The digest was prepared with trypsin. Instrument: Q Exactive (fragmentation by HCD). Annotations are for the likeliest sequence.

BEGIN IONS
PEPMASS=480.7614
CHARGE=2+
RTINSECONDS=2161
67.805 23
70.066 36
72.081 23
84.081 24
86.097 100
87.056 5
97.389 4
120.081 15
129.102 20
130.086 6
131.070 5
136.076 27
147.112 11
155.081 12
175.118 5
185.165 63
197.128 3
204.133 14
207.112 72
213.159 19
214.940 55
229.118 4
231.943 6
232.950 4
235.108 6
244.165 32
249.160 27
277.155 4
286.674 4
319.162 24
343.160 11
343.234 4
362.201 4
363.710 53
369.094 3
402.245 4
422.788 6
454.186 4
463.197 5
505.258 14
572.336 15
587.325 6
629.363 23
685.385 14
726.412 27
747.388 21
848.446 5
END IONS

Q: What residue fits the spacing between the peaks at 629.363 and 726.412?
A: A residue mass of 97.053, that of proline (P), matches the observed gap of 97.049.

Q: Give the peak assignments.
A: 147.112 y(1) +K | 362.201 y(4) +GSA | 572.336 y(6) +PL | 286.674 y(6) 2+ | 629.363 y(7) +G | 726.412 y(8) +P | 363.710 y(8) 2+ | 235.108 b(2) +SF | 129.102 y(1)-H2O | 130.086 y(1)-NH3 | 207.112 a(2) | 155.081 int. PG | 70.066 imm(P) | 84.081 imm(K-NH3) | 86.097 imm(L/I) | 120.081 imm(F)

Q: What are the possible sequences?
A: SFPGPLGSAK
Confidence: 99%
Next best: none

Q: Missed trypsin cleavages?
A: None.

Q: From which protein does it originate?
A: COPII coat assembly protein SEC16 (SEC16, P48415), residues 1044 to 1053.